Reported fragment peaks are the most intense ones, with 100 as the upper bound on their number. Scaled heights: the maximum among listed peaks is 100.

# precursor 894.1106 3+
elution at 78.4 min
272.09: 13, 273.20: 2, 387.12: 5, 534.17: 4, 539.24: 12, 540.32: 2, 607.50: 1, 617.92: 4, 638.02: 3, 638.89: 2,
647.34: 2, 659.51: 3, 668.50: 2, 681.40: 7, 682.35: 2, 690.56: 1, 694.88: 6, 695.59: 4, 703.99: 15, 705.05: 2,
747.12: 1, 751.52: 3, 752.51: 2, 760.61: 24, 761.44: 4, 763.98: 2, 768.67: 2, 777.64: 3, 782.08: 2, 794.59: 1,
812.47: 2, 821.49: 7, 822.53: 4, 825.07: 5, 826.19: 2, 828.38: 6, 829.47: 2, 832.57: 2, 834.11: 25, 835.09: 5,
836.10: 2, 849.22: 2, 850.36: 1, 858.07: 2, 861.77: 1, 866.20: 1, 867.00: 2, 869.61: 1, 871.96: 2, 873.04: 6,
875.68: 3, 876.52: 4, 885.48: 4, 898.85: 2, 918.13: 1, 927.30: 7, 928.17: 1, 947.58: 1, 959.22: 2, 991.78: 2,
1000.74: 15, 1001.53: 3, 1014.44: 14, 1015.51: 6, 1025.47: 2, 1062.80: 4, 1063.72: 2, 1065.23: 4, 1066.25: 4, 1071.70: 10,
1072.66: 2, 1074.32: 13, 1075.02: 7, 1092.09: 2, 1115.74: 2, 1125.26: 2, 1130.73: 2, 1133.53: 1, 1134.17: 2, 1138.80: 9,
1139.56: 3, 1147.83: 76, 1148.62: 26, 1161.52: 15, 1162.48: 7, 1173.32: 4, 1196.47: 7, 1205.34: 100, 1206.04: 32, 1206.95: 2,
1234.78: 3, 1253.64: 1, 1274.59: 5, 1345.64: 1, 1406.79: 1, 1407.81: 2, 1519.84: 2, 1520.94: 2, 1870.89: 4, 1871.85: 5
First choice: LRPGDPPTLDTATALFEGM(+15.99)FFDPR
Confidence in the match: 0.99
Modified residues: oxidation on M19 | Precursor error: +3.6 ppm | Explained intensity: 71% | Bonds covered: 12 of 23 | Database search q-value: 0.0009 | Neutral mass: 2679.310 Da | Residues the ladder does not order: L1-R2, P3-D5, P6-A12, T13-A14, P23-R24
Peak labels:
y2 272.09
y3 387.12
y4 534.17
b5 539.24
b5 iso1 540.32
b12^2+ 617.92
y10^2+ 638.02
b13-18^2+ 659.51
y5 681.40
y5 iso1 682.35
b14-18^2+ 694.88
b14^2+ 703.99
b15^2+ 760.61
b16-18^2+ 825.07
y6 828.38
y6 iso1 829.47
b16^2+ 834.11
y7 885.48
b18^2+ 927.30
b19^2+ 1000.74
y8 1014.44
y8 iso1 1015.51
y19^2+ 1071.70
b20^2+ 1074.32
b21-18^2+ 1138.80
b21^2+ 1147.83
y9 1161.52
y9 iso1 1162.48
b22^2+ 1205.34
y22^2+ 1206.04
b12 1234.78
y10 1274.59
b15 1519.84
b15 iso1 1520.94

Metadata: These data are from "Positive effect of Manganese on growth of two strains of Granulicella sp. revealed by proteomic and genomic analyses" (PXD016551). Organism of origin: Granulicella sp. Cells bead-beaten in TE buffer, cytosolic proteins separated by SDS-PAGE, lanes cut into 10 slices, in-gel trypsin digestion; EASY-nLC II 76 min gradient, LTQ Orbitrap Velos, data-dependent top-20 CID, positive mode. Sample conditions: strain: WH15; genome: CP042596; material: cells (cytosolic protein extract); time: day 4 of growth; medium: PSYL5 medium. Proteins were proteolysed with trypsin. The measurements used LTQ Orbitrap Velos as the mass spectrometer and CID for fragmentation. Fragments were measured at unit resolution, so match them within 0.5 m/z.